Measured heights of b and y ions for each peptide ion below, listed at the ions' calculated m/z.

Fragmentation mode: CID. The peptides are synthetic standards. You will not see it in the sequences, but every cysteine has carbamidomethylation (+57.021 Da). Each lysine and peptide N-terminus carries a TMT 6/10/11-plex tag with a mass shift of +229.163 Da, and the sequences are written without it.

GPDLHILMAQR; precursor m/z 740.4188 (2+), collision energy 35
287.192 | 7 = b1
303.178 | 2 = y2
366.215 | 2 = y6^2
374.215 | 4 = y3
375.211 | 18 = b5^2
384.244 | 1 = b2
431.753 | 16 = b6^2
488.295 | 19 = b7^2
499.271 | 96 = b3
505.255 | 7 = y4
548.800 | 1 = y9^2
553.815 | 7 = b8^2
589.334 | 4 = b9^2
597.327 | 6 = y10^2
612.355 | 16 = b4
618.339 | 13 = y5
653.363 | 5 = b10^2
749.414 | 13 = b5
862.498 | 16 = b6
868.482 | 18 = y7
975.582 | 12 = b7
981.566 | 100 = y8
1096.593 | 1 = y9
1106.623 | 8 = b8
1177.660 | 7 = b9
1193.646 | 11 = y10
1305.719 | 10 = b10

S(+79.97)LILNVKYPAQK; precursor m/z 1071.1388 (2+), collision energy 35
376.276 | 15 = y1
397.169 | 2 = b1
504.334 | 7 = y2
575.371 | 2 = y3
596.876 | 2 = y6^2
623.337 | 9 = b3
646.411 | 4 = y7^2
653.899 | 2 = b7^2
672.424 | 53 = y4
703.432 | 4 = y8^2
735.430 | 5 = b8^2
736.421 | 7 = b4
759.974 | 71 = y9^2
783.957 | 1 = b9^2
816.516 | 4 = y10^2
819.475 | 2 = b10^2
835.488 | 36 = y5
850.464 | 7 = b5
873.058 | 23 = y11^2
883.505 | 100 = b11^2
949.532 | 10 = b6
1192.745 | 28 = y6
1291.814 | 12 = y7
1306.790 | 12 = b7
1405.857 | 21 = y8
1469.853 | 17 = b8
1518.941 | 20 = y9
1632.025 | 4 = y10
1637.943 | 2 = b10
1745.109 | 4 = y11
1766.002 | 4 = b11

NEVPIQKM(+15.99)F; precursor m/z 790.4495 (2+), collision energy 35
344.213 | 12 = b1
473.256 | 74 = b2
504.791 | 2 = y6^2
554.325 | 2 = y7^2
572.324 | 100 = b3
618.847 | 1 = y8^2
634.392 | 34 = b7^2
669.377 | 4 = b4
670.380 | 8 = y3
707.910 | 28 = b8^2
782.461 | 16 = b5
798.438 | 4 = y4
910.520 | 9 = b6
911.522 | 5 = y5
1008.575 | 92 = y6
1107.643 | 21 = y7
1236.686 | 5 = y8

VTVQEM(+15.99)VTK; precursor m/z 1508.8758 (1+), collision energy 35
430.286 | 9 = b2
477.323 | 36 = y2
529.355 | 21 = b3
576.392 | 33 = y3
657.413 | 36 = b4
723.427 | 31 = y4
786.456 | 93 = b5
852.470 | 17 = y5
933.491 | 53 = b6
980.528 | 30 = y6
1032.560 | 100 = b7
1079.597 | 19 = y7
1133.607 | 99 = b8
1180.645 | 71 = y8

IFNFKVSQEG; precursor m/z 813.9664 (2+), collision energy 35
343.254 | 15 = b1
490.323 | 6 = b2
512.287 | 11 = y7^2
519.241 | 1 = y5
554.850 | 35 = b5^2
569.309 | 3 = y8^2
604.366 | 40 = b3
642.843 | 7 = y9^2
647.900 | 20 = b7^2
711.929 | 29 = b8^2
751.434 | 8 = b4
776.450 | 100 = b9^2
876.499 | 9 = y6
1023.567 | 7 = y7
1108.692 | 4 = b5
1137.610 | 11 = y8
1207.760 | 4 = b6
1284.679 | 23 = y9
1294.792 | 2 = b7

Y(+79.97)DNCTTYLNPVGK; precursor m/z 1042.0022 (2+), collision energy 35
376.276 | 13 = y1
433.297 | 36 = y2
473.200 | 11 = b1
532.366 | 4 = y3
588.227 | 53 = b2
611.356 | 11 = y9^2
629.418 | 100 = y4
702.270 | 13 = b3
743.461 | 53 = y5
748.392 | 2 = y11^2
805.906 | 1 = y12^2
856.545 | 29 = y6
862.300 | 9 = b4
963.348 | 8 = b5
1019.609 | 49 = y7
1064.396 | 3 = b6
1120.656 | 16 = y8
1221.704 | 9 = y9
1227.459 | 6 = b7
1340.543 | 38 = b8
1381.735 | 11 = y10
1454.586 | 68 = b9
1495.778 | 42 = y11
1551.639 | 2 = b10
1610.805 | 5 = y12
1650.707 | 17 = b11
1707.729 | 7 = b12

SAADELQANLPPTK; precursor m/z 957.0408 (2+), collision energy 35
317.202 | 1 = b1
376.276 | 5 = y1
388.239 | 2 = b2
459.276 | 4 = b3
477.323 | 3 = y2
574.303 | 31 = b4
671.429 | 100 = y4
703.346 | 11 = b5
784.513 | 11 = y5
816.430 | 11 = b6
898.556 | 8 = y6
944.489 | 7 = b7
969.593 | 7 = y7
1015.526 | 12 = b8
1097.652 | 5 = y8
1129.569 | 28 = b9
1210.736 | 5 = y9
1242.653 | 60 = b10
1339.706 | 10 = b11
1454.805 | 2 = y11
1537.806 | 1 = b13